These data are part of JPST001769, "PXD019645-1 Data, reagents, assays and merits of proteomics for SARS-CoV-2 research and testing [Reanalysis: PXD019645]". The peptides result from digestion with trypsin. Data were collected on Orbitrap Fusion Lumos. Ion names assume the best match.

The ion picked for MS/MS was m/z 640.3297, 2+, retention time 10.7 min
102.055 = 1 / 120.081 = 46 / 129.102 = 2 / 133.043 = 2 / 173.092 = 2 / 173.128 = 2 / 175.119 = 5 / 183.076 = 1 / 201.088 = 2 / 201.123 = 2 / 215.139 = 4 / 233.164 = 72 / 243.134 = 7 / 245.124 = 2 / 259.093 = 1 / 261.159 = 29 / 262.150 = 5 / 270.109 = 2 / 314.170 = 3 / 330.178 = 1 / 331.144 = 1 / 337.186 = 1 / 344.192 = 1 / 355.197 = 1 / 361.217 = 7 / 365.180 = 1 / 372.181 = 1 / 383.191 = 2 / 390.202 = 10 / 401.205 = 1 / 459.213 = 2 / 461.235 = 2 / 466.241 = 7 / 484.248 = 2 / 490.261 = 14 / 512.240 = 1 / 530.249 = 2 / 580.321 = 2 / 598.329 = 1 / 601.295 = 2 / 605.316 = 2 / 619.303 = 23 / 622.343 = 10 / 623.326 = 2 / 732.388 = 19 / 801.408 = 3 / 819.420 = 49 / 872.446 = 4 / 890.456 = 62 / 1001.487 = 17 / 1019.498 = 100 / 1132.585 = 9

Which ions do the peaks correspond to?
175.12 y1 +R, 262.15 y2 +S, 361.22 y3 +V, 490.26 y4 +E, 619.30 y5 +E, 732.39 y6 +L, 819.42 y7 +S, 890.46 y8 +A, 1019.50 y9 +E, 1132.59 y10 +L, 261.16 b2 +FL, 390.20 b3 +E, 461.24 b4 +A, 245.12 y2-NH3, 344.19 y3-NH3, 601.30 y5-H2O, 801.41 y7-H2O, 401.21 y7-H2O^2+, 872.45 y8-H2O, 1001.49 y9-H2O, 233.16 a2, 173.09 internal EA-CO, 173.13 internal SL-CO, 183.08 internal EA-H2O, 201.09 internal EA, 201.12 internal SL, 215.14 internal LE-CO, 243.13 internal LE, 259.09 internal EE, 314.17 internal LEA, 102.06 E immonium, 120.08 F immonium

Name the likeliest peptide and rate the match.
#1 FLEASLEEVSR (0.99)

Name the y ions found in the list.
y1, y2, y3, y4, y5, y6, y7, y8, y9 and y10.

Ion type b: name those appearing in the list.
b2, b3 and b4.

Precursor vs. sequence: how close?
The calculated m/z comes out at 640.3301, for an error of -0.6 ppm.